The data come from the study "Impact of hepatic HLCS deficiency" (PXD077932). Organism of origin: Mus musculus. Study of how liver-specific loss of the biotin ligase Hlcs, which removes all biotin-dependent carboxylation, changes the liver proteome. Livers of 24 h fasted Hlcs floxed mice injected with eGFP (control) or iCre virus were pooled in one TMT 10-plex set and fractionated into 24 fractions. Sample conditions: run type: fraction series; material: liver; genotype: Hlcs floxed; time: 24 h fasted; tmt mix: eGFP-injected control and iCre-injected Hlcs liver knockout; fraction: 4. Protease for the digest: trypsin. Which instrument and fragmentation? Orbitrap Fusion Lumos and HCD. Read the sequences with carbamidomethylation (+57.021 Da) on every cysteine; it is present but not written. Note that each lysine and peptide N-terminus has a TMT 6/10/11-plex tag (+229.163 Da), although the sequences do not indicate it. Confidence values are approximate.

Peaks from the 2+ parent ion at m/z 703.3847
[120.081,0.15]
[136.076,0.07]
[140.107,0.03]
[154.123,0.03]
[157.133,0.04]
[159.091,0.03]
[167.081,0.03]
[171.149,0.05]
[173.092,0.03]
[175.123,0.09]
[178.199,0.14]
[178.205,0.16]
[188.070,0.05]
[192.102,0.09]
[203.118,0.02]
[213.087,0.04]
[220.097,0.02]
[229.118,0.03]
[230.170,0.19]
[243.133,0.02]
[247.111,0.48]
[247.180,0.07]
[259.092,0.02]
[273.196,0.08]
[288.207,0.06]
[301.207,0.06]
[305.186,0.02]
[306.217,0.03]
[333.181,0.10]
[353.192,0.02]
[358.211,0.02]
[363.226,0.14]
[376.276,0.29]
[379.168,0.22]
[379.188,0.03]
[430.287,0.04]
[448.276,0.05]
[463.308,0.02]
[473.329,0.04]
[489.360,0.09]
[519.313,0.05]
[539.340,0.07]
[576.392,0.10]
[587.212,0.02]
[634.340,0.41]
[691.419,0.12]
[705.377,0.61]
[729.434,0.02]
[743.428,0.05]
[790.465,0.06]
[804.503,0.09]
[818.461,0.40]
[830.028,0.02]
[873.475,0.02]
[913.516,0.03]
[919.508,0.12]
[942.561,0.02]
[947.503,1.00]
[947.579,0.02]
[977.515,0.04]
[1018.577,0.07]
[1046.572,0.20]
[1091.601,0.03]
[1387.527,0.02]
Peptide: AFADALEVIPM
Confidence in the match: confident
Chemical formula: C62[13C]4H105N12[15N]O18S; Monoisotopic mass: 1404.7526 Da; Precursor error: +1.6 ppm; Backbone bonds with an ion: 9 of 10; Protein: T-complex protein 1 subunit epsilon (Cct5, P80316); Species: Mus musculus; Neutral mass: 1404.755 Da
Annotated peaks:
[120.081,0.15] (immonium F)
[136.076,0.07] (?)
[140.107,0.03] (?)
[154.123,0.03] (?)
[157.133,0.04] (?)
[159.091,0.03] (?)
[167.081,0.03] (?)
[171.149,0.05] (?)
[173.092,0.03] (?)
[175.123,0.09] (?)
[178.199,0.14] (?)
[178.205,0.16] (?)
[188.070,0.05] (?)
[192.102,0.09] (?)
[203.118,0.02] (?)
[213.087,0.04] (?)
[220.097,0.02] (?)
[229.118,0.03] (internal EV)
[230.170,0.19] (intact tag)
[243.133,0.02] (internal LE)
[247.111,0.48] (y2)
[247.180,0.07] (?)
[259.092,0.02] (?)
[273.196,0.08] (?)
[288.207,0.06] (?)
[301.207,0.06] (b1)
[305.186,0.02] (?)
[306.217,0.03] (?)
[333.181,0.10] (?)
[353.192,0.02] (?)
[358.211,0.02] (?)
[363.226,0.14] (?)
[376.276,0.29] (?)
[379.168,0.22] (?)
[379.188,0.03] (?)
[430.287,0.04] (?)
[448.276,0.05] (b2)
[463.308,0.02] (?)
[473.329,0.04] (?)
[489.360,0.09] (?)
[519.313,0.05] (b3)
[539.340,0.07] (?)
[576.392,0.10] (?)
[587.212,0.02] (?)
[634.340,0.41] (b4)
[691.419,0.12] (?)
[705.377,0.61] (b5)
[729.434,0.02] (?)
[743.428,0.05] (?)
[790.465,0.06] (a6)
[804.503,0.09] (?)
[818.461,0.40] (b6)
[830.028,0.02] (?)
[873.475,0.02] (?)
[913.516,0.03] (?)
[919.508,0.12] (a7)
[942.561,0.02] (?)
[947.503,1.00] (b7)
[947.579,0.02] (?)
[977.515,0.04] (?)
[1018.577,0.07] (a8)
[1046.572,0.20] (b8)
[1091.601,0.03] (?)
[1387.527,0.02] (?)